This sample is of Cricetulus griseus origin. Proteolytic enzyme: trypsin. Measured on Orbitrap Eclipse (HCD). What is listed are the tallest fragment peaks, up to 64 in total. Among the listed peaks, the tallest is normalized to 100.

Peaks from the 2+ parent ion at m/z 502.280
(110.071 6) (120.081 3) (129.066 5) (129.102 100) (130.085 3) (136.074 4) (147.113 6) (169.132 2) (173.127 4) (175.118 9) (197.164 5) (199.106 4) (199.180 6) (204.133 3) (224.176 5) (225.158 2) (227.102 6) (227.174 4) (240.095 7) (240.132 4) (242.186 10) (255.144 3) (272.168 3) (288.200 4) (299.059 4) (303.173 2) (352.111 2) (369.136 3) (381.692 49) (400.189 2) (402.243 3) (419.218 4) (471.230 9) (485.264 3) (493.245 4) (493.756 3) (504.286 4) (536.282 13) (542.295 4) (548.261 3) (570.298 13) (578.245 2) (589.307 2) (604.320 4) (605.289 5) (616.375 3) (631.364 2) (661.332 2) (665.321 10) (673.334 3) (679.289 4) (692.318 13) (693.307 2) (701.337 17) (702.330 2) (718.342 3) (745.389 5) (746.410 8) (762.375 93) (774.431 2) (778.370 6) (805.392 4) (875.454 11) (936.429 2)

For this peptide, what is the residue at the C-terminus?
Arginine (R).

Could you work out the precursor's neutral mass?
M = (m/z − 1.00728) × 2 = 1002.545 Da.

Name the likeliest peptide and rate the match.
1. KLPEYTPR [99%]

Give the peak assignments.
762.375 y6 | 381.692 y6²⁺ | 536.282 y4 | 875.454 y7 | 665.321 y5 | 242.186 b2 | 175.118 y1 | 224.176 b2-H2O | 136.074 Imm-Y | 255.144 y2-NH3 | 272.168 y2 | 225.158 b2-NH3
Likely interfering peptide: RDQAVMISGESGAGK, charge 3, m/z 502.58; its peaks: 147.113 y1 | 204.133 y2 | 400.189 b3 | 471.230 b4 | 548.261 y6 | 570.298 b5 | 605.289 y7 | 692.318 y8 | 701.337 b6